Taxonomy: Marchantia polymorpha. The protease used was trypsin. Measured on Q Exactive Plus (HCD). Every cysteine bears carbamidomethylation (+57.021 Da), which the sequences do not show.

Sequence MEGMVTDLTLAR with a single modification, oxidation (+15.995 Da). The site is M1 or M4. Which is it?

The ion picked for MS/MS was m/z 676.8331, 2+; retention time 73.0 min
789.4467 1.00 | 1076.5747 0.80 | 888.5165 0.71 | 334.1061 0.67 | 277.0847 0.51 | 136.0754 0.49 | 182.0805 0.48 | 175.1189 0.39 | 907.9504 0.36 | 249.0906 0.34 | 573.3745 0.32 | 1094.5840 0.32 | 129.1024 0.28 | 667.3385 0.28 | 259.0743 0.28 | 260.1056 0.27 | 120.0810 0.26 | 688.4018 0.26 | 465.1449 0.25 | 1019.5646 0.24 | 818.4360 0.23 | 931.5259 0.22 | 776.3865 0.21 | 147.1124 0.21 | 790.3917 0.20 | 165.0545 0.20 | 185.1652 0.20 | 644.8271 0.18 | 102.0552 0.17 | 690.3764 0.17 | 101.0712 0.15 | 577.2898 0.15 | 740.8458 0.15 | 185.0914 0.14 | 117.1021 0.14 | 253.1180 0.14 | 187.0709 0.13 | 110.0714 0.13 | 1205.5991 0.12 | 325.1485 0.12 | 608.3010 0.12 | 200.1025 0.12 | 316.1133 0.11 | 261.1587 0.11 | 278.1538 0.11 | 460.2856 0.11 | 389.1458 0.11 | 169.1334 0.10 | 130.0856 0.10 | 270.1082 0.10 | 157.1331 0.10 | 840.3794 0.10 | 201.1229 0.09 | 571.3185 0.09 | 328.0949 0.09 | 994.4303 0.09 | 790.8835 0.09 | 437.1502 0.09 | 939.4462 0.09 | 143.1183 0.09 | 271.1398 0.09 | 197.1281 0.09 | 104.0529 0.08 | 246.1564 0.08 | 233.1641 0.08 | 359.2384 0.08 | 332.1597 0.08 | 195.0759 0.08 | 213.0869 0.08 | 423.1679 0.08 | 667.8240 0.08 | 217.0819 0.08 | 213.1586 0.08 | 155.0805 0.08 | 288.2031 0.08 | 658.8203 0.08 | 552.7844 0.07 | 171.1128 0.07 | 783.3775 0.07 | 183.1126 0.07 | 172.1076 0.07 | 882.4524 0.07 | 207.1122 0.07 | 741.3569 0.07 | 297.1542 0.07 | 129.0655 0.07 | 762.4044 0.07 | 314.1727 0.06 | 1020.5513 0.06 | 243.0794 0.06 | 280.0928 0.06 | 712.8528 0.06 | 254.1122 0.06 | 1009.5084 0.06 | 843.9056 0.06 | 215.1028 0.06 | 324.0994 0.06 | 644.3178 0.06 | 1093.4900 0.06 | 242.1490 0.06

When tested against b2 at 277.0847, b3 at 334.1061 and y10 at 1076.5747, the placement at M1 holds and the placement at M4 does not. It sits on M1: M(ox)EGMVTDLTLAR.

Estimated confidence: 0.99
Peak identities:
y1 175.12
y2 246.16
y3 359.24
y4 460.29
y5 573.37
y6 688.40
y7 789.45
y8 888.52
y9 1019.56
y10 1076.57
y11 1205.60
b2 277.08
b3 334.11
b4 465.14
b9 994.43
b2-CH4SO 213.09
b2-H2O 259.07
b3-CH4SO 270.11
a2 249.09
a4 437.15
parent-CH4SO²⁺ 644.83
parent-H2O²⁺ 667.82
Imm-E 102.06
Imm-M 104.05